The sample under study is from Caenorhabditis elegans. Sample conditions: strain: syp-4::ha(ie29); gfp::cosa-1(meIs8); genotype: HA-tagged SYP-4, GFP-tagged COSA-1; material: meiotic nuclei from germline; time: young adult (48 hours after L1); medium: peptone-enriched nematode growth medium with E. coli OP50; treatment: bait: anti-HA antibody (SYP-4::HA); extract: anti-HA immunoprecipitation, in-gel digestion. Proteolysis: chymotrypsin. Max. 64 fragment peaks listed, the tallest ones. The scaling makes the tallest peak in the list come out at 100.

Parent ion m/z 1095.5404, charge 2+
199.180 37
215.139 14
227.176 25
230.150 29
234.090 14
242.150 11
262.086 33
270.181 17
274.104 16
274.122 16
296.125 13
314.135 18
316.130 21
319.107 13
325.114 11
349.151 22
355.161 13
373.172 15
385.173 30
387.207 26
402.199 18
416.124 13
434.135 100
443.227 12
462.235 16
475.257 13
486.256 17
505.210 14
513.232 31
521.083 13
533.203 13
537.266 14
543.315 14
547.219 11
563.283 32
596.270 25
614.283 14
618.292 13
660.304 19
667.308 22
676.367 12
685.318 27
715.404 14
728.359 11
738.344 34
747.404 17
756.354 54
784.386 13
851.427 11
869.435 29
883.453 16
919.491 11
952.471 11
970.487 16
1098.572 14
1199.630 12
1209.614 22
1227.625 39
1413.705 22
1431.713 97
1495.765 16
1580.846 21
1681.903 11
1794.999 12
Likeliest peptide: LLC[+57.0215]TGDVPSEAQTAAITKEW
Posterior probability: 90%
Chemical formula: C95H152N24O33S | Precursor error: -0.5 ppm | Explained intensity: 43% | From protein: Probable citrate synthase, mitochondrial (cts-1, P34575) | Residues whose order the peaks leave open: T4-D6, P8-Q12, T13-A14, K18-W20
Annotation: 199.180 a2, 227.176 b2, 274.104 internal-TGD, 296.125 internal-PSE-H2O, 314.135 internal-PSE, 316.130 y2-H2O, 319.107 internal-C[+57.0215]TG, 373.172 internal-TGDV, 385.173 internal-PSEA, 387.207 b3, 434.135 internal-C[+57.0215]TGD, 462.235 y3, 513.232 internal-PSEAQ, 563.283 y4, 614.283 internal-PSEAQT, 660.304 b6, 676.367 y5, 747.404 y6, 919.491 y8, 1413.705 y13-H2O, 1431.713 y13